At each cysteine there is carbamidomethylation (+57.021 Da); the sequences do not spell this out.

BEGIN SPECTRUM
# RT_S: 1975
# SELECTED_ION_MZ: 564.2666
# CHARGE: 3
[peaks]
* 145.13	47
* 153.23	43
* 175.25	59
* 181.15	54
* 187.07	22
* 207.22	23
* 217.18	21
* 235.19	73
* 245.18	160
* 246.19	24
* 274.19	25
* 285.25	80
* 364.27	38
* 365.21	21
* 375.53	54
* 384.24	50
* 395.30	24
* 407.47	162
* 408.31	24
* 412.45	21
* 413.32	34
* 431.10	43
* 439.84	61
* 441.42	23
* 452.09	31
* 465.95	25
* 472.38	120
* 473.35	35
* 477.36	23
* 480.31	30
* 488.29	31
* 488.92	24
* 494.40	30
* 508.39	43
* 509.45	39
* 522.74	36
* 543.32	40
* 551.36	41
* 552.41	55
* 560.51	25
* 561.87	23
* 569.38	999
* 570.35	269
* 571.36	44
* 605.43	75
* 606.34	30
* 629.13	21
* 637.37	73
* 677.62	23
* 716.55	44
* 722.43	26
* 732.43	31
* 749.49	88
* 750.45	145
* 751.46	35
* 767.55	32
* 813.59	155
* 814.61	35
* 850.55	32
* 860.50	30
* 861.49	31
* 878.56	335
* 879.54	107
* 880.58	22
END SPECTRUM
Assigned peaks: 175.25 y1 | 472.38 y4 | 569.38 y5 | 716.55 y6 | 813.59 y7 | 407.47 y7^2 | 145.13 b2 | 274.19 b3 | 508.39 b5 | 637.37 b6 | 750.45 b7 | 878.56 b8 | 439.84 b8^2 | 561.87 b10^2 | 552.41 y5-NH3 | 473.35 y4 iso1 | 570.35 y5 iso1 | 751.46 b7 iso1 | 814.61 y7 iso1 | 879.54 b8 iso1
Plausible peptides:
1. SGEPHELQPM[Oxidation]PPAER	99%
Calculated monoisotopic mass: 1689.7781 Da
Error: -0.1 ppm
Share of listed intensity explained: 63%
Bond coverage: 10 of 14
From protein: Jag-related protein (DR_0246, Q9RXR1)

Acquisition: Digestion of the proteins employed trypsin. Ions fragmented via HCD. Fragments were measured at unit resolution, so match them within 0.5 m/z.